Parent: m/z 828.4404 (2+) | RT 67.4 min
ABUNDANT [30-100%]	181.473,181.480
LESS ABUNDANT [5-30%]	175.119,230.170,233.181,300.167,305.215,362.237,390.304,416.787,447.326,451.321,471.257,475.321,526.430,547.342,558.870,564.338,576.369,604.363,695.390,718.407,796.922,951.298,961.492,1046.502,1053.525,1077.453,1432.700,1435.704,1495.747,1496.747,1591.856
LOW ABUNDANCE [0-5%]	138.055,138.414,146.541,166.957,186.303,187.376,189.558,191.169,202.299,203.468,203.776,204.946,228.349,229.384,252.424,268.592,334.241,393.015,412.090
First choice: (+304.21)-GLENQDEDK(+304.21)
Reliability: confident
Formula: C57[13C]14H116N14[15N]4O26
Calculated mass: 1654.8659 Da
Mass error: +0.2 ppm
Bonds covered: 6 of 8
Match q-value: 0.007
Precursor neutral mass: 1654.866 Da
Order not shown by the fragments: Q5-D6, E7-D8
Fragment ions:
451.321,y1
305.215,whole tag
362.237,b1
604.363,b3
475.321,b2
695.390,y3
718.407,b4
447.326,a2
961.492,b6
576.369,a3
334.241,a1

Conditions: Species listed for the study: Homo sapiens and Mus musculus. The sample: run type: fraction series; material: hippocampus; tmt channels: wild type and Crbn knockout mice (4 each); fraction: 4. The peptides result from digestion with trypsin. Fragmentation by HCD; spectra measured on Orbitrap Eclipse.